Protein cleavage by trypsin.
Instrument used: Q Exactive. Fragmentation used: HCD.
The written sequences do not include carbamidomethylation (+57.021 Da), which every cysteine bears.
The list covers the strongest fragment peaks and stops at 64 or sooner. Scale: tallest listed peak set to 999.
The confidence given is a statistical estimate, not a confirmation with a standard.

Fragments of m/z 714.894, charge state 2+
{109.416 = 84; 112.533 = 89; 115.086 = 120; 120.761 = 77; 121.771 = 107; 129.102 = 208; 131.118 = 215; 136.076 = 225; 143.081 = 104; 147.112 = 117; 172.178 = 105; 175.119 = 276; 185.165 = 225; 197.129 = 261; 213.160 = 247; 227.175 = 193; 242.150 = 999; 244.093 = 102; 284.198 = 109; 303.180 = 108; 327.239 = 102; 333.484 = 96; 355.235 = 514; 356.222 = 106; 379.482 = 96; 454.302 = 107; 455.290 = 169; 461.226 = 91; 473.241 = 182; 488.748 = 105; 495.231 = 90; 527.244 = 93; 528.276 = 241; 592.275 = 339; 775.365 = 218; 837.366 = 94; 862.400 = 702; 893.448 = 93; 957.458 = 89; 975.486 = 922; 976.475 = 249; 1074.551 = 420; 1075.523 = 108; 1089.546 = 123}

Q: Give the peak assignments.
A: {"175.119": "y1 +R", "303.180": "y2 +Q", "775.365": "y6", "862.400": "y7 +S", "975.486": "y8 +L", "1074.551": "y9 +V", "143.081": "b2 +AA", "242.150": "b3 +V", "355.235": "b4 +L", "454.302": "b5 +V", "115.086": "a2", "327.239": "a4", "185.165": "VL-28 internal", "213.160": "VL internal", "284.198": "AVL internal"}

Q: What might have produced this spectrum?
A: AAVLVLSSEQQQR
ID confidence: secure, 99%

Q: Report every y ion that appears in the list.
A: y1, y2, y6, y7, y8 and y9.

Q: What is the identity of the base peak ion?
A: At m/z 242.150: b3, corresponding to the first 3 residues (AAV), charge 1+.